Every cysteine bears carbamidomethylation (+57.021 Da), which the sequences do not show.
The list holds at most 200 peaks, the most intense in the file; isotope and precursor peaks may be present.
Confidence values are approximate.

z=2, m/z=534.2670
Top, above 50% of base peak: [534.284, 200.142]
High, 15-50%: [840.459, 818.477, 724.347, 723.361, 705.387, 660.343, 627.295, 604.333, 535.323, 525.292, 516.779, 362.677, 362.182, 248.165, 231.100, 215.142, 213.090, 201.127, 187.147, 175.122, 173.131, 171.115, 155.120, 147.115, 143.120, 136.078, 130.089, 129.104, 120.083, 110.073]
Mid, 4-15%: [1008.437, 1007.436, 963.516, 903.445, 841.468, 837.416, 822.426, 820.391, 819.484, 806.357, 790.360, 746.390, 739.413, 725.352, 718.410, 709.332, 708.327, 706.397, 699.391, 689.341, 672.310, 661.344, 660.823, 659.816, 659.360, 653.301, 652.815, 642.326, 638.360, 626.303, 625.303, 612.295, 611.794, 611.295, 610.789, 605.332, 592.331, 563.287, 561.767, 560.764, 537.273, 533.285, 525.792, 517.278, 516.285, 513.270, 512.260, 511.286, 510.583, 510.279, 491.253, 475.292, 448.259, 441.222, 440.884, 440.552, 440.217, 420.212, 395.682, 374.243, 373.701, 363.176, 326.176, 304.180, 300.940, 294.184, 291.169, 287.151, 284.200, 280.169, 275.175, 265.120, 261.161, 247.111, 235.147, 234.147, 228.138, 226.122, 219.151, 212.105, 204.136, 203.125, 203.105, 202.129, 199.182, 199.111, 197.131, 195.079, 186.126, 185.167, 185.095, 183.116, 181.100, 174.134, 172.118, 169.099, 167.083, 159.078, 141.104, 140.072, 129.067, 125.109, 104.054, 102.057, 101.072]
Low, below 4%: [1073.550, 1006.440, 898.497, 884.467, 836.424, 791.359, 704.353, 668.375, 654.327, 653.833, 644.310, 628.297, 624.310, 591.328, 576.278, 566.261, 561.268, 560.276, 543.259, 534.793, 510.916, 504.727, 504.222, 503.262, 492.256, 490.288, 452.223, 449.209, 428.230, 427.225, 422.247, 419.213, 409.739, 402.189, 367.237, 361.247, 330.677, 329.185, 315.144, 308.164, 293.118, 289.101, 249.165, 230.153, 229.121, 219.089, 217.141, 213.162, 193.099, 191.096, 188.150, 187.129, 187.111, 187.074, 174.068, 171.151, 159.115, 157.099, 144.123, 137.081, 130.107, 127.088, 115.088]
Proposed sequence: ETLPN[Deamidated]AM[Oxidation]FK (strong) or ETLPNAM[Oxidation]FK at M+1 (very weak)
The 1 Da shift has two readings: isotope or deamidation.
Molecular formula: C47H74N10O16S; Calculated monoisotopic mass: 1066.5005 Da; Precursor mass error: +17.7 ppm; Bonds covered: 6 of 8; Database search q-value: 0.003; Residues whose order the peaks leave open: E1-T2, P4-N5
Peak labels, assuming the first: 147.115 [y1], 294.184 [y2], 512.260 [y4], 724.347 [y6], 362.677 [y6++], 837.416 [y7], 419.213 [y7++], 231.100 [b2], 627.295 [b6], 129.104 [y1-H2O], 130.089 [y1-NH3], 448.259 [y4-CH4SO], 563.287 [y5-CH4SO], 660.343 [y6-CH4SO], 330.677 [y6-CH4SO++], 820.391 [y7-NH3], 213.090 [b2-H2O], 326.176 [b3-H2O], 102.057 [a1], 203.105 [a2], 427.225 [internal TLPN[Deamidated]], 104.054 [imm. M], 120.083 [imm. F], 130.107 [y1-H2O 13C], 363.176 [y6++ 13C], 628.297 [b6 13C], 661.344 [y6-CH4SO 13C], 725.352 [y6 13C]

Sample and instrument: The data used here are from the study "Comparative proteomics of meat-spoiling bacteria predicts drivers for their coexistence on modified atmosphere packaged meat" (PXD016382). Sample details: material: bacterial cells; medium: meat simulation medium; time: exponential growth phase. enzyme=trypsin. Instrument: Q Exactive HF-X; fragmentation: HCD.